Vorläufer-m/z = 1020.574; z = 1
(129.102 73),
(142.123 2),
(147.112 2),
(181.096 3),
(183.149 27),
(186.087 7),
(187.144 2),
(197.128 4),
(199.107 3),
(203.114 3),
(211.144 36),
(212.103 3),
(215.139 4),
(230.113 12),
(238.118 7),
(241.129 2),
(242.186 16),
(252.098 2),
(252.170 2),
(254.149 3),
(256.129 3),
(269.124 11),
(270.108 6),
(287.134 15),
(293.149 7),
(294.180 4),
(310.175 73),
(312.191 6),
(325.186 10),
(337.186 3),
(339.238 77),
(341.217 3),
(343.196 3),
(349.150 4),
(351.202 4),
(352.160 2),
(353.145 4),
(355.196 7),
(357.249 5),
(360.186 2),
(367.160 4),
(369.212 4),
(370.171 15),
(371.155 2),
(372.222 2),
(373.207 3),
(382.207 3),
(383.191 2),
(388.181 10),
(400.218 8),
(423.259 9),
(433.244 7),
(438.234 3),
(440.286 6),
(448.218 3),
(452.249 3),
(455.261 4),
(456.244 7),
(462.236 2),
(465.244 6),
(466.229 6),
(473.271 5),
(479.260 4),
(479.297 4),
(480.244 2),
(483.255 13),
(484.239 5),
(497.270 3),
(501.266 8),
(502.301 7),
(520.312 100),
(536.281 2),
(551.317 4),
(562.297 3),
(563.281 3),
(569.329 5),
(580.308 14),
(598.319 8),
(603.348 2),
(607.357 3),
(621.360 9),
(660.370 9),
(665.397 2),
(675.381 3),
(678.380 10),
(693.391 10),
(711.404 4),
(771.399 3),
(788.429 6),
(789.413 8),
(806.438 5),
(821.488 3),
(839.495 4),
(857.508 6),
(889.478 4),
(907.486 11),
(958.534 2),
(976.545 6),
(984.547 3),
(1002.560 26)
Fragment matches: y2 +KY 310.175; y3 +L 423.259; y4 +P 520.312; y5 +T 621.360; y6 +G 678.380; y7 +Q 806.438; y8 +T 907.486; b2 +IT 215.139; b3 +Q 343.196; b4 +G 400.218; b5 +T 501.266; b6 +P 598.319; b7 +L 711.404; b8 +K 839.495; y4-H2O 502.301; y5-H2O 603.348; y6-H2O 660.370; y7-H2O 788.429; y7-NH3 789.413; y8-H2O 889.478; b4-H2O 382.207; b4-NH3 383.191; b5-H2O 483.255; b5-NH3 484.239; b6-H2O 580.308; b7-H2O 693.391; b8-H2O 821.488; a2 187.144; a4 372.222; a5 473.271; prec-H2O 1002.560; int TP-H2O 181.096; int PL-CO 183.149; int QG 186.087; int TP 199.107; int PL 211.144; int TQ-H2O 212.103; int TQ 230.113; int GTP-H2O 238.118; int LK 242.186; int GTP 256.129; int TQG-H2O 269.124; int TQG 287.134; int TPL-H2O 294.180; int TPL 312.191; int PLK 339.238; int GTPL 369.212; int TQGT 388.181; int TPLK 440.286
Peptide: ITQGTPLKY [99%]
Molecular formula: C47H77N11O14; Calculated mass: 1019.5651 Da; Backbone bonds with an ion: 8 of 8; Precursor neutral mass: 1019.567 Da

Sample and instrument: Material from Homo sapiens was analysed. The study asks whether proteasome-catalyzed peptide cis-splicing generates HLA class I-bound HIV-1 epitopes on infected cells. HLA-I peptides were immunoprecipitated from HIV-1-infected and uninfected human cell lines (C8166 T cells and CD4.221 single HLA allele transfectants) and sequenced de novo by LC-MS/MS to find spliced viral peptides. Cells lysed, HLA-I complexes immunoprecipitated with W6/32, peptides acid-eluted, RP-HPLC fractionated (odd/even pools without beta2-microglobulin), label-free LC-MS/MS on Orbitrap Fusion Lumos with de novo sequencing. The workflow contained no protease digestion step. Spectra from Orbitrap Fusion Lumos.